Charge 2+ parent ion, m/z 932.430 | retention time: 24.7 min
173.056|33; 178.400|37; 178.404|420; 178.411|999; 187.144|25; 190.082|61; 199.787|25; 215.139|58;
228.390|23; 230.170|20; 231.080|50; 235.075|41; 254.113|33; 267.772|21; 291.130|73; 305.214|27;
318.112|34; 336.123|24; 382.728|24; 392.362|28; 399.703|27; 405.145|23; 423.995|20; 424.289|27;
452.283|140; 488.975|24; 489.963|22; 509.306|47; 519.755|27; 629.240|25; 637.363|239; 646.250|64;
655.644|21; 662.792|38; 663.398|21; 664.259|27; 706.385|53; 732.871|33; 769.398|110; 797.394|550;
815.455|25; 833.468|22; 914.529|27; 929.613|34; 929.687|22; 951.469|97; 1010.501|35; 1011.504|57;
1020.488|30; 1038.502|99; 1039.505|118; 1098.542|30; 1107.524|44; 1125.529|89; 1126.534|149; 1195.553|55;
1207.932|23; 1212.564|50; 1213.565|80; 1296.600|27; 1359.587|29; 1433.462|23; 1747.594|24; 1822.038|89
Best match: [TMTpro]-FGQC[Carbamidomethyl]PGSSSM[Oxidation]TLTGN
Conf.: confident, 99%
Mods: a TMTpro tag on the N-terminus, carbamidomethylation on C4 and oxidation on M10
Theoretical neutral mass: 1862.8463 Da
Protein match: Protocadherin Fat 1 (FAT1, Q14517)
Position in protein: 3823-3837
Protein's organism: Homo sapiens
Residues the ladder does not order: P5-G6, M10-L12, G14-N15
Fragment matches:
- 173.056: y2-NH3
- 190.082: y2
- 291.130: y3
- 305.214: intact tag
- 318.112: internal SM[Oxidation]T-H2O
- 336.123: internal SM[Oxidation]T
- 424.289: a1
- 452.283: b1
- 509.306: b2
- 637.363: b3
- 769.398: a4
- 797.394: b4
- 951.469: b6
- 1010.501: a7
- 1020.488: b7-H2O
- 1038.502: b7
- 1039.505: b7 iso1
- 1107.524: b8-H2O
- 1125.529: b8
- 1212.564: b9

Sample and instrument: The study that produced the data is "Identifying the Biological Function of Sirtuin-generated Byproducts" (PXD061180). Species of origin: Homo sapiens. The sample: strain: HCT116; material: cell lysate; extract: soluble fraction after 48-58 °C heat gradient; multiplexed treatments: water control, O-acetyl-ADP-ribose, ADP-ribose, nicotinamide, NAD, AMP (1 mM each). Proteolytic enzyme: trypsin. Instrument used: Orbitrap Fusion Lumos. Fragmentation used: HCD.